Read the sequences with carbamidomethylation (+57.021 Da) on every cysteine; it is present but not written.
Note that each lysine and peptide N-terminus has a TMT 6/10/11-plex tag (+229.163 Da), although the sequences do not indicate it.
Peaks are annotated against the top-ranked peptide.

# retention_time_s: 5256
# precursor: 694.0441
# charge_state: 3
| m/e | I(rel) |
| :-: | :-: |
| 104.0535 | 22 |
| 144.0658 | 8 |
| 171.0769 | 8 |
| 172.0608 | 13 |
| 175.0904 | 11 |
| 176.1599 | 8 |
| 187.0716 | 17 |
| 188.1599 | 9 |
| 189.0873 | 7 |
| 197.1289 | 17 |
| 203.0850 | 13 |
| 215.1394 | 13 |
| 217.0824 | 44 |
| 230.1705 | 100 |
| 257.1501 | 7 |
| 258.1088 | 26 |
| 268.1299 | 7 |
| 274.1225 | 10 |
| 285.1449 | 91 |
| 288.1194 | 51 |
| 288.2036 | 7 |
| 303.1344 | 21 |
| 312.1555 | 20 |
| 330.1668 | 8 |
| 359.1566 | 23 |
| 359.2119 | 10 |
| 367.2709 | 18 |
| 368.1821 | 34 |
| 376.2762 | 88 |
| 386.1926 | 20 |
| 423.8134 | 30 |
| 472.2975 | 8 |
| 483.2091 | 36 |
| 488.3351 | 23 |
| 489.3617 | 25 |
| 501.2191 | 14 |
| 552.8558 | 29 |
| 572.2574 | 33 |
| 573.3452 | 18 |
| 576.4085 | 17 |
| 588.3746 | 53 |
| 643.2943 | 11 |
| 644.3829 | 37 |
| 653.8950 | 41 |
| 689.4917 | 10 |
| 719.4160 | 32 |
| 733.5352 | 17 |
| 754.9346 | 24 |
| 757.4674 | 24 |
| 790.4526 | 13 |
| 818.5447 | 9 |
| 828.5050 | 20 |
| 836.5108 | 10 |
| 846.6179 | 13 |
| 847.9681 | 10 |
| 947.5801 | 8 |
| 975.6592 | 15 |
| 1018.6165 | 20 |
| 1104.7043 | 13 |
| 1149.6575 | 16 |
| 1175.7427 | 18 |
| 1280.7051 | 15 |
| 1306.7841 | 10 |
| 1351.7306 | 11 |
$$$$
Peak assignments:
ion	m/z
y1 +K	376.2762
y2 +L	489.3617
y3 +K	846.6179
y3 2+	423.8134
y4 +E	975.6592
y4 2+	488.3351
y5 +E	1104.7043
y5 2+	552.8558
y6 +A	1175.7427
y6 2+	588.3746
b1 +E	359.2119
y7-NH3 2+	644.3829
cleaved tag	230.1705
Interpretation: ECEQEAEEKLK
Confidence: good
Could also be: -
Modifications: only the fixed ones; Formula: C80[13C]12H153N18[15N]3O30S; Error: -1.0 ppm; Matched intensity: 32%; Bond coverage: 7 of 10; Protein match: Golgin subfamily A member 4 (Golga4, Q91VW5); Residues: 1981-1991; Observed mass: 2079.110 Da; Residues the ladder does not order: C2-E5

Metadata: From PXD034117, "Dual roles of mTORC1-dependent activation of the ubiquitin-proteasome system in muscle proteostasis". Sampled organism(s): Mus musculus. Digestion of the proteins employed trypsin. For these measurements the instrument was Q Exactive HF.